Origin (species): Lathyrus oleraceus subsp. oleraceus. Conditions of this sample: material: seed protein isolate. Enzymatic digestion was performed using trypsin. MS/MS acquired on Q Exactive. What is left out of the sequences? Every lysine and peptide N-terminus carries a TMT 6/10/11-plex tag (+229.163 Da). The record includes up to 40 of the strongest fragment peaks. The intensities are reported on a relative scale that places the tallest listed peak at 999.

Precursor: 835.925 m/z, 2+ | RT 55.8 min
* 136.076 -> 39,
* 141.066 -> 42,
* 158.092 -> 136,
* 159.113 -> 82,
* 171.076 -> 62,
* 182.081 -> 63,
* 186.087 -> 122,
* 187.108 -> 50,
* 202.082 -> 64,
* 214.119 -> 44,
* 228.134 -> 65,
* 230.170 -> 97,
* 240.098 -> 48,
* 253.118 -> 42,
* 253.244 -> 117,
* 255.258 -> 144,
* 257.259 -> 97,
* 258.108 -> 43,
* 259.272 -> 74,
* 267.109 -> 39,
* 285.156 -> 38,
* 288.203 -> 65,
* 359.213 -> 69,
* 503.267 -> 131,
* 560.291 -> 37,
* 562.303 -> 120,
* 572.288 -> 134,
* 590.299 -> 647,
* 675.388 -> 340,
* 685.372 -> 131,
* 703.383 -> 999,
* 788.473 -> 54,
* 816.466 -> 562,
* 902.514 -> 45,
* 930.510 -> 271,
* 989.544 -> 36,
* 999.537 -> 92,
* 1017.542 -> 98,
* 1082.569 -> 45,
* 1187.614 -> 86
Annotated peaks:
| m/z | ion |
|---|---|
| 136.076 | imm. Y |
| 158.092 | internal NA-CO |
| 159.113 | internal SV-CO |
| 182.081 | y1 |
| 186.087 | internal NA |
| 187.108 | internal SV |
| 202.082 | internal NS |
| 214.119 | internal VN |
| 228.134 | internal IN |
| 230.170 | tag ion |
| 253.118 | y2 |
| 285.156 | internal VNA |
| 359.213 | b1 |
| 503.267 | b3 |
| 562.303 | a4 |
| 572.288 | b4-H2O |
| 590.299 | b4 |
| 675.388 | a5 |
| 685.372 | b5-H2O |
| 703.383 | b5 |
| 788.473 | a6 |
| 816.466 | b6 |
| 902.514 | a7 |
| 930.510 | b7 |
| 989.544 | a8 |
| 999.537 | b8-H2O |
| 1017.542 | b8 |
| 1187.614 | b10-H2O |
Best match: EGSSIINSTSVNAY (confidence 99%)
Mods: only the fixed ones
Elemental formula: C68[13C]4H116N17[15N]O27
Theoretical neutral mass: 1669.8362 Da
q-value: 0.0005
From protein: NADPH-dependent aldehyde reductase 1 (KIW84_040221, A0A9D4X4R2)
Residues: 175-188
Protein's organism: Pisum sativum
Neutral mass: 1669.835 Da
Specificity: one end was not made by the enzyme
Stretches of unproven order: G2-S3, T9-N12